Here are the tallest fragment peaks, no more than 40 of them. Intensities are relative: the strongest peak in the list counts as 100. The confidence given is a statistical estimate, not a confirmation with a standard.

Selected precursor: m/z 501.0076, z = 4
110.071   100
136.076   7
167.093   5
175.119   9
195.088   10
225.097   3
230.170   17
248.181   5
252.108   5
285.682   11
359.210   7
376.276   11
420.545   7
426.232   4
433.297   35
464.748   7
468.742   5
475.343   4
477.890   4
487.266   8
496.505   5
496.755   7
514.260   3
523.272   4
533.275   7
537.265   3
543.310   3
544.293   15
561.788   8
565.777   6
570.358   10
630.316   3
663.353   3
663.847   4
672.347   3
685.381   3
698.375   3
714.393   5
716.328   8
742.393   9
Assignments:
m/z 110.071: H immonium
m/z 167.093: internal-HG-28
m/z 195.088: internal-HG
m/z 230.170: cleaved tag
m/z 252.108: internal-GHG
m/z 285.682: y3(2+)
m/z 359.210: b1
m/z 376.276: y1
m/z 420.545: y9(3+)
m/z 433.297: y2
m/z 464.748: y6(2+)
m/z 468.742: b7(2+)
m/z 477.890: b11(3+)
m/z 487.266: b2
m/z 496.505: p-18(4+)
m/z 496.755: p-17(4+)
m/z 533.275: y7(2+)
m/z 537.265: b8(2+)
m/z 544.293: b3
m/z 561.788: y8(2+)
m/z 565.777: b9(2+)
m/z 570.358: y3
m/z 630.316: y9(2+)
m/z 685.381: y4
m/z 716.328: b11(2+)
m/z 742.393: b5
First choice: [TMT6plex]-EQGPTHGHGWDHGK[TMT6plex]
How sure: 0.99
Mass error: -0.3 ppm; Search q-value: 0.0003; Observed mass: 2000.001 Da; Residues whose order the peaks leave open: P4-T5

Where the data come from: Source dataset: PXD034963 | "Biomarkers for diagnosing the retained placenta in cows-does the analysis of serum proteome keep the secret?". Organism: Bos taurus. Conditions of this sample: material: serum; time: 12-24 h after calving; mixed groups: retained placenta and physiologic puerperium samples plus pooled internal standard. Proteolysis: trypsin. Mass spectrometer: Q Exactive.